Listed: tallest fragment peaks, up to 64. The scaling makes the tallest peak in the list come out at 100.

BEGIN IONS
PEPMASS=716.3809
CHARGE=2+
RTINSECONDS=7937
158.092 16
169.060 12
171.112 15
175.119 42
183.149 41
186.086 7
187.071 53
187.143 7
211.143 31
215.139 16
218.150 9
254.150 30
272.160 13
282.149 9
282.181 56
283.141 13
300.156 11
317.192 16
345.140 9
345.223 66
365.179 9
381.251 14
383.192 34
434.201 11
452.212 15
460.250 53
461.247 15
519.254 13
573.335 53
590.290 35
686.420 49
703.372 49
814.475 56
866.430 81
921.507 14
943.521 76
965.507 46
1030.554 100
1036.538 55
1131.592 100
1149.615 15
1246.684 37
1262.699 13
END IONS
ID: NAPLAVYLASDAAR
Certainty: 99%
Other possibilities: none found
PTMs: none | Elemental formula: C63H102N18O20 | Theoretical neutral mass: 1430.7518 Da | Explained intensity: 39% | Observed mass: 1430.747 Da | Residues the ladder does not order: N1-A2, S10-D11
Ions assigned:
- a_2, 158.09
- b_2-NH3, 169.06
- y_1, 175.12
- b_2, 186.09
- LAS-H2O internal, 254.15
- LAS internal, 272.16
- APL internal, 282.18
- b_3, 283.14
- y_3, 317.19
- ASDA internal, 345.14
- PLAV internal, 381.25
- y_5, 519.25
- y_6, 590.29
- y_7, 703.37
- y_8, 866.43
- y_9, 965.51
- y_10, 1036.54
- y_11, 1149.62
- y_12, 1246.68
Looks chimeric with: EGITSEQLIDAVR, 2+, precursor 715.88. Ions: b_2 187.07, b_3 300.16, y_3 345.22, y_4 460.25, y_5 573.34, y_6 686.42, y_7 814.48, y_8 943.52, y_9 1030.55, y_10 1131.59

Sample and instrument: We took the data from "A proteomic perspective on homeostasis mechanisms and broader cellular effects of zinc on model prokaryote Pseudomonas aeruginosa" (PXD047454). The sample comes from Pseudomonas aeruginosa PAO1. Digested with trypsin. Measured on Q Exactive.